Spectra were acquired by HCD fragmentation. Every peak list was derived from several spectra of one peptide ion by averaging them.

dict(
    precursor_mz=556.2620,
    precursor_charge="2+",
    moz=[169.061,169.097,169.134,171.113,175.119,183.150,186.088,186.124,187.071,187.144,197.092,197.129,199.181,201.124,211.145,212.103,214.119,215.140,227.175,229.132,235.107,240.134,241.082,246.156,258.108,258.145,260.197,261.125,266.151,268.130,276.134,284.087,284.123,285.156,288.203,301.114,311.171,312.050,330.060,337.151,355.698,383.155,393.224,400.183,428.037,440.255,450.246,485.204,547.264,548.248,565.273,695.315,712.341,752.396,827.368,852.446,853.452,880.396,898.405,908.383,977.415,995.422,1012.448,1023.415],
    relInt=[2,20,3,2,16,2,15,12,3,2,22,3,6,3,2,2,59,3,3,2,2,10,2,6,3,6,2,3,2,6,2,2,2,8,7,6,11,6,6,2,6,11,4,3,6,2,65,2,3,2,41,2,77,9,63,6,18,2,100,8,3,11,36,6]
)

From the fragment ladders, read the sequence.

The precursor appears at m/z 556.2620 with charge 2+; its neutral mass is 1110.509 Da.

Take water plus a proton (19.018) as the start and read the y series from the C-terminus:
y1 175.119: +156.101 = R
y2 246.156: +71.037 = A
y3 393.224: +147.068 = F
y4 450.246: +57.022 = G
y5 565.273: +115.027 = D
y6 712.341: +147.068 = F
y7 827.368: +115.027 = D
y8 898.405: +71.037 = A
y9 1012.448: +114.043 = N
End of the y ladder to MH+: 99.07 = V

b series, reading in from the N-terminus, initial value a proton (1.007):
b2 214.119: +213.112 = a mass that would fit G + R, or N + V
b3 285.156: +71.037 = A
b4 400.183: +115.027 = D

The match is VNADFDGFAR (calculated mass 1110.509 Da).

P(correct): 99%
Ions assigned: [(175.119, "y1"), (186.088, "int NA"), (186.124, "a2"), (187.071, "int AD"), (197.092, "b2-NH3"), (214.119, "b2"), (229.132, "y2-NH3"), (246.156, "y2"), (268.130, "b3-NH3"), (276.134, "int GFA"), (285.156, "b3"), (301.114, "int NAD"), (383.155, "b4-NH3"), (393.224, "y3"), (400.183, "b4"), (450.246, "y4"), (548.248, "y5-NH3"), (565.273, "y5"), (695.315, "y6-NH3"), (712.341, "y6"), (827.368, "y7"), (880.396, "y8-H2O"), (898.405, "y8"), (995.422, "y9-NH3"), (1012.448, "y9")]